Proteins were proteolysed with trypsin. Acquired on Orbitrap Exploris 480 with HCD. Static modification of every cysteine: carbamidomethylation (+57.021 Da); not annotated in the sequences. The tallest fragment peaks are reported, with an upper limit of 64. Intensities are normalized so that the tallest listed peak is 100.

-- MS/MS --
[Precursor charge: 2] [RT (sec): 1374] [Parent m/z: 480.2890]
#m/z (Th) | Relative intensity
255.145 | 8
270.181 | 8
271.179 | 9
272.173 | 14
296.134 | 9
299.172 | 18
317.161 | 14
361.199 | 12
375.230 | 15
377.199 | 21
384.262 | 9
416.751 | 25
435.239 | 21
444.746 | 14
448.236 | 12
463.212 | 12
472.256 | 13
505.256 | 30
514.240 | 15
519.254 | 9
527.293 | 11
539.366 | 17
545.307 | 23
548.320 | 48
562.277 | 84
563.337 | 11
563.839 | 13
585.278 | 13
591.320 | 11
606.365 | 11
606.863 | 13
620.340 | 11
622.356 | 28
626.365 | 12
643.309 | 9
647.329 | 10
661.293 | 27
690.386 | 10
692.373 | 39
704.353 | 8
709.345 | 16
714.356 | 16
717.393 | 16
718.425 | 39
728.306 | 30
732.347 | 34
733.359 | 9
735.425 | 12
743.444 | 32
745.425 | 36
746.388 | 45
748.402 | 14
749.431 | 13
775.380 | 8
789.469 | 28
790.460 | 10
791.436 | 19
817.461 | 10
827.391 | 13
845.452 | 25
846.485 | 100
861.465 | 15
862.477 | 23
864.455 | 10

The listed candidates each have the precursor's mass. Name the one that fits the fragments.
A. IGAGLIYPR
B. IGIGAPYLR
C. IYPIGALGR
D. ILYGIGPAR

Candidate A, IGAGLIYPR.

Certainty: 99%
Identified fragments: 846.49 (y8), 548.32 (y4), 718.43 (y6), 789.47 (y7), 435.24 (y3), 299.17 (b4), 272.17 (y2), 271.18 (a4), 255.15 (y2-NH3)
Likely also present: FASHAFAFGGAMAR (3+, m/z 480.90): 377.20 (y3), 448.24 (y4), 505.26 (y5), 514.24 (b5), 562.28 (y6), 709.35 (y7), 732.35 (b7)